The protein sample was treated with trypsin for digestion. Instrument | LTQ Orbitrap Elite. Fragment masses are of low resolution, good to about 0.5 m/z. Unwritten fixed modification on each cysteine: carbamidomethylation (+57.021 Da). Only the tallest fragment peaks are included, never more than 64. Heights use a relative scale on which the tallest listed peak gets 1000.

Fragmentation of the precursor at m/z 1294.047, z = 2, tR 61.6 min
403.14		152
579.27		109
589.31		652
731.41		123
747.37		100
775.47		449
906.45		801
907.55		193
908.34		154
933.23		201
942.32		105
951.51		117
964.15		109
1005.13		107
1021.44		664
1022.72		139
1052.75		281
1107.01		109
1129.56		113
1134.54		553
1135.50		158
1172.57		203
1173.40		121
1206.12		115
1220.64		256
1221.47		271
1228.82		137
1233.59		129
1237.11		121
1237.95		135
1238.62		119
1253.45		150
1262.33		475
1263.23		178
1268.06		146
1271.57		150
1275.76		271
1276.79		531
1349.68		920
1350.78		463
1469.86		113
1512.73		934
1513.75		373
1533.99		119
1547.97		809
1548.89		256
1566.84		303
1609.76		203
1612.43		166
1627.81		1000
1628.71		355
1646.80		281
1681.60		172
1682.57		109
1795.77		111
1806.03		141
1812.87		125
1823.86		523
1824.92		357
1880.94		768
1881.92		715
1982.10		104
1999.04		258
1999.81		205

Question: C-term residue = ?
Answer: Residue: arginine (R).

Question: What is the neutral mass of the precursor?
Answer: 2586.079 Da = 2 × (m/z − 1.00728).

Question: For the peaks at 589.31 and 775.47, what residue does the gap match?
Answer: The distance between the peaks is 186.16, which fits the residue mass of tryptophan (W), 186.08.

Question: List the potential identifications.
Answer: NSEM(ox)TQGPVDYSQLDMWGEMPR, probability 0.99

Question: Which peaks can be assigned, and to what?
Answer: 403.14 [y3]; 579.27 [b5]; 589.31 [y5]; 747.37 [b7-17]; 775.47 [y6]; 906.45 [y7]; 907.55 [y7 iso1]; 942.32 [b9-18]; 1005.13 [y17(2+)]; 1021.44 [y8]; 1134.54 [y9]; 1135.50 [y9 iso1]; 1220.64 [b11-18]; 1221.47 [b11-17]; 1237.11 [y21(2+)]; 1238.62 [b11]; 1349.68 [y11]; 1350.78 [y11 iso1]; 1512.73 [y12]; 1513.75 [y12 iso1]; 1566.84 [b14]; 1609.76 [y13-18]; 1627.81 [y13]; 1628.71 [y13 iso1]; 1795.77 [b16-17]; 1812.87 [b16]; 1823.86 [y15]; 1824.92 [y15 iso1]; 1880.94 [y16]; 1881.92 [y16 iso1]

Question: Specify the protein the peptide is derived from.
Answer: Uncharacterized protein (Tb10.406.0510, Q389T7), residues 166 to 187.

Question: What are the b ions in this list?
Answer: b5, b11, b14 and b16.

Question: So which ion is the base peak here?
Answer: The peak at m/z 1627.81 is y13: the last 13 residues (DYSQLDMWGEMPR), charge 1+.

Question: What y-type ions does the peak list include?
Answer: y3, y5, y6, y7, y8, y9, y11, y12, y13, y15, y16, y17 and y21.